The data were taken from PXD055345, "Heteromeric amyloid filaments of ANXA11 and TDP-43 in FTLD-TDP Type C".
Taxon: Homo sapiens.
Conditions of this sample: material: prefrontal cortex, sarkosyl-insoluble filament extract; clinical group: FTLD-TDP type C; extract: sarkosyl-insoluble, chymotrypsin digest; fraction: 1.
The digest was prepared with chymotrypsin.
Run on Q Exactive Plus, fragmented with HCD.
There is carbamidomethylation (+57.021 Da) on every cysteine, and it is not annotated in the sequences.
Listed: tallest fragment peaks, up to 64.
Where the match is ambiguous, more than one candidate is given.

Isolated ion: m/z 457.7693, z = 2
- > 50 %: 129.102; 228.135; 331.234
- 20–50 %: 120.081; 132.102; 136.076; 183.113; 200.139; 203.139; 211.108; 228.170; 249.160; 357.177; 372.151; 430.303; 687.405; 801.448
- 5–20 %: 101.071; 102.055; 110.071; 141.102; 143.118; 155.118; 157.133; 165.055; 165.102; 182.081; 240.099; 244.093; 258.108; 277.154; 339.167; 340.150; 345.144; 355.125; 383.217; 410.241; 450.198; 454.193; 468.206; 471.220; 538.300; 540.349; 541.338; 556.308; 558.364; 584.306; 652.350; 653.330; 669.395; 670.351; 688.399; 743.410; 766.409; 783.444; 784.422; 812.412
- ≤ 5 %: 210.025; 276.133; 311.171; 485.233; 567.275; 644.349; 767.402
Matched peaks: 132.102: y_1 | 203.139: y_2 | 331.234: y_3 | 430.303: y_4 | 558.364: y_5 | 687.405: y_6 | 801.448: y_7 | 228.135: b_2 | 357.177: b_3 | 485.233: b_4 | 584.306: b_5 | 783.444: b_7 | 541.338: y_5-NH3 | 669.395: y_6-H2O | 784.422: y_7-NH3 | 211.108: b_2-NH3 | 339.167: b_3-H2O | 340.150: b_3-NH3 | 468.206: b_4-NH3 | 567.275: b_5-NH3 | 766.409: b_7-NH3 | 383.217: b_7-H2O^2 | 200.139: a_2 | 556.308: a_5 | 228.170: VK internal | 240.099: EQ-H2O internal | 244.093: NE internal | 258.108: EQ internal | 372.151: NEQ internal | 471.220: NEQV internal | 101.071: immonium Q | 102.055: immonium E
Assignment: LNEQVKAI
Certainty: 99%
Formula: C40H71N11O13; Matched intensity: 59%; Bonds covered: 7 of 7; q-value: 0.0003; Observed mass: 913.524 Da; Residues whose order the peaks leave open: none